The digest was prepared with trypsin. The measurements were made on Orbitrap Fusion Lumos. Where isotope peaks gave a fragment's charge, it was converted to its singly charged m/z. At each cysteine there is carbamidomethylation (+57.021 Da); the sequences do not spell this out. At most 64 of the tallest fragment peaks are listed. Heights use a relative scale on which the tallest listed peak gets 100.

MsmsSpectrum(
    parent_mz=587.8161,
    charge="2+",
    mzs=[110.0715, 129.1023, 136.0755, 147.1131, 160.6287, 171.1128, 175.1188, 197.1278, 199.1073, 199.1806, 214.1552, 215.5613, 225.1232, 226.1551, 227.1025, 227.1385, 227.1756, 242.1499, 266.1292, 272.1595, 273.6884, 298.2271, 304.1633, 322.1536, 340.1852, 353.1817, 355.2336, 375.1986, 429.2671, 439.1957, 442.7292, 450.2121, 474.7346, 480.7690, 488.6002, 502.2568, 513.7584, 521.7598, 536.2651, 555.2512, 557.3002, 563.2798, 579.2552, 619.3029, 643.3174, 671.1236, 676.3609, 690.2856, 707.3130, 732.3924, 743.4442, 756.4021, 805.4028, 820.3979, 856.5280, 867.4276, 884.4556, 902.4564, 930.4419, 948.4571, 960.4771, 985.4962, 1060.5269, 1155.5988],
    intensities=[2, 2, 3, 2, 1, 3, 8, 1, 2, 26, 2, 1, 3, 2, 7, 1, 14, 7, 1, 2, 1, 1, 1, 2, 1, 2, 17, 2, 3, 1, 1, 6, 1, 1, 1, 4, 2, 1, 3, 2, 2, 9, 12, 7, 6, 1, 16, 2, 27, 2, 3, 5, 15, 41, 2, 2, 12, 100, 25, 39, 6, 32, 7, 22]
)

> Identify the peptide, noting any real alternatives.
- LLQLQEQM(ox)R | 99%

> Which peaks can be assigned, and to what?
175.1188 (y1), 199.1806 (a2), 214.1552 (internal LQ-CO), 227.1756 (b2), 242.1499 (internal LQ), 322.1536 (y2), 355.2336 (b3), 442.7292 (y7-CH4SO++), 450.2121 (y3), 474.7346 (y7++), 579.2552 (y4), 643.3174 (y5-CH4SO), 690.2856 (y5-NH3), 707.3130 (y5), 756.4021 (y6-CH4SO), 820.3979 (y6), 884.4556 (y7-CH4SO), 930.4419 (y7-H2O), 948.4571 (y7)